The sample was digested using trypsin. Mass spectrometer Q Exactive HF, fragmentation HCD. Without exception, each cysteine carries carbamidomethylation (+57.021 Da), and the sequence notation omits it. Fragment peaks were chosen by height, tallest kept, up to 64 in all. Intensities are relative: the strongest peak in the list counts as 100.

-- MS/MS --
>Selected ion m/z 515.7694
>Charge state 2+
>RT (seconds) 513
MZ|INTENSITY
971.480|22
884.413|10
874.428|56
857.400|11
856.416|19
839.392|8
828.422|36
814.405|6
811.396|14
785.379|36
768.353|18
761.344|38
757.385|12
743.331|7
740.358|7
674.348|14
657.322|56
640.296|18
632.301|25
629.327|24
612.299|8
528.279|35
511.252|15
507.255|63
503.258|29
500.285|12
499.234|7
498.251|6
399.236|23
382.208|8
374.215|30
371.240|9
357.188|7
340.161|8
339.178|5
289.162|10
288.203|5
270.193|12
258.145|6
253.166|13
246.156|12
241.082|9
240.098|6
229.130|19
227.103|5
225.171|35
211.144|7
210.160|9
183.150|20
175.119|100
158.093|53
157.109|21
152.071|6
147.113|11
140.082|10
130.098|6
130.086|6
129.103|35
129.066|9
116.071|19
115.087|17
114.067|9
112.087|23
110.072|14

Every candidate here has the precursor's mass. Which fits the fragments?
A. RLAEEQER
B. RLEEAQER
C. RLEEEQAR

Choice C, RLEEEQAR. Count of matched b and y ions: 5 for A, 9 for B and 13 for C.

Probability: 0.99
Fragment matches: 175.119 (y1) | 507.255 (precursor-NH3²⁺) | 874.428 (y7) | 657.322 (b5) | 158.093 (y1-NH3) | 761.344 (y6) | 785.379 (b6) | 828.422 (a7) | 528.279 (b4) | 374.215 (y3) | 503.258 (y4) | 632.301 (y5) | 629.327 (a5) | 112.087 (Imm-R-NH3) | 399.236 (b3) | 157.109 (y1-H2O) | 856.416 (b7) | 229.130 (y2-NH3) | 768.353 (b6-NH3) | 640.296 (b5-NH3) | 511.252 (b4-NH3) | 253.166 (b2-NH3) | 270.193 (b2) | 500.285 (a4) | 757.385 (a6) | 246.156 (y2) | 857.400 (y7-NH3) | 371.240 (a3) | 839.392 (b7-NH3) | 382.208 (b3-NH3) | 743.331 (y6-H2O) | 357.188 (y3-NH3)